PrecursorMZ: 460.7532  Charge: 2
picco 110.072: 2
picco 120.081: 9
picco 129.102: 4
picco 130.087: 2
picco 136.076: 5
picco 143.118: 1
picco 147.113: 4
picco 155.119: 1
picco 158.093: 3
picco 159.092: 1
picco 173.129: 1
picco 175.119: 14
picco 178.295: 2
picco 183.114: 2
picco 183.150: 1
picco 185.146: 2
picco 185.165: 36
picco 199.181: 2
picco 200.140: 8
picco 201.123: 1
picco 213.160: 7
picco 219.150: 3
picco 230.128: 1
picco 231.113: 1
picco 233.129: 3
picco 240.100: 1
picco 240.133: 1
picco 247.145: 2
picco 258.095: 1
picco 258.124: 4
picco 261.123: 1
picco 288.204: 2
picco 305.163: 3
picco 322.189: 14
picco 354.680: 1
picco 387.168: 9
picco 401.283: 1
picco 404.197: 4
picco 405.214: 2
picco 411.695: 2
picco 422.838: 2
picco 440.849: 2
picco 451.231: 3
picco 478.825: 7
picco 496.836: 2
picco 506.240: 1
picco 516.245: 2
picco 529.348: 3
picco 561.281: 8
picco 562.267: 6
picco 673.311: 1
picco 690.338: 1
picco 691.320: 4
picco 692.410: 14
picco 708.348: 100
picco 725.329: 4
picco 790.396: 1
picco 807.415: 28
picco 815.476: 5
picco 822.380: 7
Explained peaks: y1 +R (175.119) | y2 +F (322.189) | y4 +QE[-18.0106] (561.281) | y5 +F (708.348) | y5++ (354.680) | y6 +V (807.415) | b2 +IV (213.160) | y1-NH3 (158.093) | y2-NH3 (305.163) | y5-H2O (690.338) | y5-NH3 (691.320) | y6-NH3 (790.396) | a2 (185.165) | int(VF-CO) (219.150) | int(QE[-18.0106]) (240.100) | int(VF) (247.145) | int(FQE[-18.0106]) (387.168) | imm F (120.081)
Possible identities:
1. IVFQE[-18.0106]FR - 0.40
Neutral mass: 919.492 Da

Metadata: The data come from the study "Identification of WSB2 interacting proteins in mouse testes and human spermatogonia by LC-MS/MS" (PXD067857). Species listed for the study: Homo sapiens and Mus musculus. Sample conditions: material: testis lysate; treatment: control IgG pull-down. The proteins were cleaved with trypsin. Acquisition instrument: Orbitrap Fusion Lumos. Note that fragments of known charge are reported as if singly charged.